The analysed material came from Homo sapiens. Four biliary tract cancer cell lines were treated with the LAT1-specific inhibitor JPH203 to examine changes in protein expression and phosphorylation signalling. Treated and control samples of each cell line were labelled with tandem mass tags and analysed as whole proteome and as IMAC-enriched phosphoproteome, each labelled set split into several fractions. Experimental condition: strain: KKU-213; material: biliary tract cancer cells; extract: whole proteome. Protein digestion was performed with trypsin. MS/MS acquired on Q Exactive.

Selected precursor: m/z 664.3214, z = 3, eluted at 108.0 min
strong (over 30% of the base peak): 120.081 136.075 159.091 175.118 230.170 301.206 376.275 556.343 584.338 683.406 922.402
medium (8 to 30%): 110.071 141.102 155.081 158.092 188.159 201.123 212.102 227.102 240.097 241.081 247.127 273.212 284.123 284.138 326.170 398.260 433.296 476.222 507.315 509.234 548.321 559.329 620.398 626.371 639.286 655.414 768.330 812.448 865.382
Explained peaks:
* 584.338 = b3
* 301.206 = b1
* 230.170 = whole tag
* 175.118 = y1
* 556.343 = a3
* 136.075 = imm. Y
* 922.402 = y7
* 159.091 = imm. W
* 683.406 = b4
* 227.102 = int(PE)
* 639.286 = y4
* 273.212 = a1
* 398.260 = b2
* 655.414 = a4
* 812.448 = b5
* 158.092 = y1-17
* 155.081 = int(GP)
* 865.382 = y6
* 284.138 = int(PW)
* 284.123 = int(EGP)
* 768.330 = y5
* 476.222 = y3
Sequence: [+229.1629]-APWVEQEGPEYWDR, 99%
Formula: C89[13C]4H128N21[15N]O27
Calculated mass: 1989.9424 Da
Error: -0.0 ppm
Intensity explained: 70%
Bonds covered: 11 of 13
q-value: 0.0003
Source protein: HLA class I histocompatibility antigen, C alpha chain (HLA-C, P10321)
Protein's organism: Homo sapiens
Precursor neutral mass: 1989.942 Da
Residues whose order the peaks leave open: Q6-E7, W12-D13